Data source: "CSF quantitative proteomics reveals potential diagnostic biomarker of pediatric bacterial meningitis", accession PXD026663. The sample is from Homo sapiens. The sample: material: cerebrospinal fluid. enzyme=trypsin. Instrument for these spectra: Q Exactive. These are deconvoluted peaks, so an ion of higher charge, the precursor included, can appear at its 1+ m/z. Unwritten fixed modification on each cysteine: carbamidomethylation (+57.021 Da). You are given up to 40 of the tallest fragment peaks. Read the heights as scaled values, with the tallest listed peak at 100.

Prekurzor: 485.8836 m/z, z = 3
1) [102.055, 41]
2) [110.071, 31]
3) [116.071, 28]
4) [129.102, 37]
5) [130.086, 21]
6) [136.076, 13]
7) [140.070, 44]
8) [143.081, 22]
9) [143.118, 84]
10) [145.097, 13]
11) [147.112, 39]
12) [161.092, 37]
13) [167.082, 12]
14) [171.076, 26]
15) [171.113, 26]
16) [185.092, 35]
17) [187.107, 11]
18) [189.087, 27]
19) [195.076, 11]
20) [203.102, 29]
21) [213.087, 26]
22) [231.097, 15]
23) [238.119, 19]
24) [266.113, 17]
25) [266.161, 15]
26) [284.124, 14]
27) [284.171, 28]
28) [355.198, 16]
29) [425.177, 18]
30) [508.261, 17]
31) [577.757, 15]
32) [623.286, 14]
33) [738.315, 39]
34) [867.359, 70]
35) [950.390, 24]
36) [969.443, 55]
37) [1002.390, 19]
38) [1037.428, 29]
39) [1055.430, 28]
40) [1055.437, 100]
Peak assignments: 147.112 = y1; 284.171 = y2; 508.261 = y4; 623.286 = y5; 738.315 = y6; 867.359 = y7; 1055.437 = y9; 577.757 = y10(2+); 231.097 = b2; 129.102 = y1-18; 130.086 = y1-17; 266.161 = y2-18; 425.177 = y7-18(2+); 950.390 = y8-18; 1037.428 = y9-18; 213.087 = b2-18; 284.124 = b3-18; 102.055 = a1; 203.102 = a2; 143.118 = int(AV-28); 161.092 = int(ST-28); 171.076 = int(ST-18); 171.113 = int(AV); 187.107 = int(VS); 189.087 = int(ST); 110.071 = imm(H)
Top candidate: ETAVSTEDDSHHK
P(correct): 0.99
Formula: C58H90N18O26 | Precursor error: +1.1 ppm | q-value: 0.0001 | From protein: SPARC-like protein 1 (SPARCL1, Q14515) | Protein positions: 55-67 | Taxon: Homo sapiens | Residues whose order the peaks leave open: E1-T2, S5-T6, S10-H11